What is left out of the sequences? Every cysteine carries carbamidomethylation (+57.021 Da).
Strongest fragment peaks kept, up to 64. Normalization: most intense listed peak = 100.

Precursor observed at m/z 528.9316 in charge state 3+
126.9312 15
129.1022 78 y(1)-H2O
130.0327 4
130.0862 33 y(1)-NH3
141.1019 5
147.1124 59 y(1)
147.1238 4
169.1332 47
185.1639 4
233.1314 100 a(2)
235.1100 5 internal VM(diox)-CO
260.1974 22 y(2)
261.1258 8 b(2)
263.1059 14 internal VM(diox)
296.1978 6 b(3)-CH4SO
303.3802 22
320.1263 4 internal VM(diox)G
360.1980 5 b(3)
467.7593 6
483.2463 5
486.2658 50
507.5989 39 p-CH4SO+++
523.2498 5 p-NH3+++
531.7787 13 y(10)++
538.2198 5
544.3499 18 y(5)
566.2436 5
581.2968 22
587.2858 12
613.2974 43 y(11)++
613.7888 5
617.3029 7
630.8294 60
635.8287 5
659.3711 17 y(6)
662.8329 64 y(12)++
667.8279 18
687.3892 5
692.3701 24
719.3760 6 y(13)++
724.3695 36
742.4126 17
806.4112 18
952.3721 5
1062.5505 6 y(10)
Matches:
- M(ox)IVM(diox)GSKMDGNLLK (0.85)
PTMs: oxidation on M1 and dioxidation on M4
Calculated monoisotopic mass: 1583.7721 Da
Precursor mass error: +0.5 ppm
Bonds covered: 8 of 13
Measured neutral mass: 1583.773 Da

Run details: Protein digestion was performed with trypsin. Fragmentation by HCD.